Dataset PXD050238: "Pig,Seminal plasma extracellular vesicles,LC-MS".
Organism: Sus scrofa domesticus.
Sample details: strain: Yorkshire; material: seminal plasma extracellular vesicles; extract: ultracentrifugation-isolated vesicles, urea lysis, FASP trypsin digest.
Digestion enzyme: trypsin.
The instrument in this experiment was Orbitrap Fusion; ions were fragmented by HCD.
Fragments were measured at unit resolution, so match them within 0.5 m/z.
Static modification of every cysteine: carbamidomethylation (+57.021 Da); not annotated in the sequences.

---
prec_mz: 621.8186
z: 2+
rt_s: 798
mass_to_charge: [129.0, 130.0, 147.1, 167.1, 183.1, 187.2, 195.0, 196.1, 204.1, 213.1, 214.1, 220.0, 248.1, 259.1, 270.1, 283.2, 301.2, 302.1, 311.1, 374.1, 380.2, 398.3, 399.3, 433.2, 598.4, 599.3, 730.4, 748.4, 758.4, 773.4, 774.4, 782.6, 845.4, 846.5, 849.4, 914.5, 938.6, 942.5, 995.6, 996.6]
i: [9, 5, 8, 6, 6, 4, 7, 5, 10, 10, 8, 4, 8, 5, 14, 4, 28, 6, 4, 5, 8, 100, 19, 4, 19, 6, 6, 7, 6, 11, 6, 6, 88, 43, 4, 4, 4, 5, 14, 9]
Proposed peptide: SCGGVLRDPPGK
Match confidence: high, 99%
Other candidates: n/a
PTMs: only the fixed ones; Mass error: +3.2 ppm; Share of listed intensity explained: 74%; Bond coverage: 8 of 11; Neutral mass: 1241.623 Da
Assigned peaks:
| m/z | ion |
|---|---|
| 129.0 | y1-18 |
| 147.1 | y1 |
| 187.2 | y2-17 |
| 204.1 | y2 |
| 220.0 | a2 |
| 248.1 | b2 |
| 283.2 | y3-18 |
| 301.2 | y3 |
| 380.2 | y4-18 |
| 398.3 | y4 |
| 399.3 | y4 isotope |
| 433.2 | a5 |
| 730.4 | b7 |
| 782.6 | y7 |
| 845.4 | b8 |
| 846.5 | b8 isotope |
| 914.5 | a9 |
| 938.6 | y9 |
| 942.5 | b9 |
| 995.6 | y10 |
| 996.6 | y10 isotope |